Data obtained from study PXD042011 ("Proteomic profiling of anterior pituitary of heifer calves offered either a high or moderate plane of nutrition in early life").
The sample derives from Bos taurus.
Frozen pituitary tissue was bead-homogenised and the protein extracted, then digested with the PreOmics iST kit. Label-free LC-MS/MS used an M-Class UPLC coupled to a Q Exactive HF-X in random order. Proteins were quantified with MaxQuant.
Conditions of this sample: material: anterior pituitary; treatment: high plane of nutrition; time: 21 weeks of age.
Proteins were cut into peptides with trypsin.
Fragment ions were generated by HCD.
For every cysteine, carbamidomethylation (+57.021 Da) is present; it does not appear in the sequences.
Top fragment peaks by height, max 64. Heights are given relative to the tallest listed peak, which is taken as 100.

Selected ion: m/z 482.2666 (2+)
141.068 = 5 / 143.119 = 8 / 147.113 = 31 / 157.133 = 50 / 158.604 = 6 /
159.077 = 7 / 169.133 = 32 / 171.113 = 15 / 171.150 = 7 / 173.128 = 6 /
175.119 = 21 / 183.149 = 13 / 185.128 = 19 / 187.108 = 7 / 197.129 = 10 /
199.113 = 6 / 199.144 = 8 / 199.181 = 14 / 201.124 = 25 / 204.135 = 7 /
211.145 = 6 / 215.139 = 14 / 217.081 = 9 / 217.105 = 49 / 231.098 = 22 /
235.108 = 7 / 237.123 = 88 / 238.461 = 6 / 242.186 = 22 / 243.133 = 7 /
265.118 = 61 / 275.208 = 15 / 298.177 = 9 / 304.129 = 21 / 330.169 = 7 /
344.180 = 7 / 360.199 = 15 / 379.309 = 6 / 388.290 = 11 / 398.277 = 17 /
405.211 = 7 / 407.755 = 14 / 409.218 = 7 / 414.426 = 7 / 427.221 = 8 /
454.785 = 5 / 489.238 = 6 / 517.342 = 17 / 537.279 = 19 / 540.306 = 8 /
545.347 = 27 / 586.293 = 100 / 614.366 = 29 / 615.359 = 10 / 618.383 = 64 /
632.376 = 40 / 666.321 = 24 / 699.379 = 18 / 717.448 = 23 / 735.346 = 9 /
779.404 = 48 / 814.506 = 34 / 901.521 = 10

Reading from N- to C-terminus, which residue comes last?
R, arginine.

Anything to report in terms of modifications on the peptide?
No.

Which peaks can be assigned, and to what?
175.119 y1 +R | 409.218 y3 +SF | 537.279 y4 +Q | 666.321 y5 +E | 779.404 y6 +L | 185.128 b2 +AI | 157.133 a2

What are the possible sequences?
AILEQSFR, 0.98
Likely interfering peptide: KVVAFSPVTELKK, 3+, precursor 482.63. Ions: 147.113 y1 | 275.208 y2 | 388.290 y3 | 398.277 b4 | 545.347 b5 | 618.383 y5 | 632.376 b6 | 717.448 y6 | 814.506 y7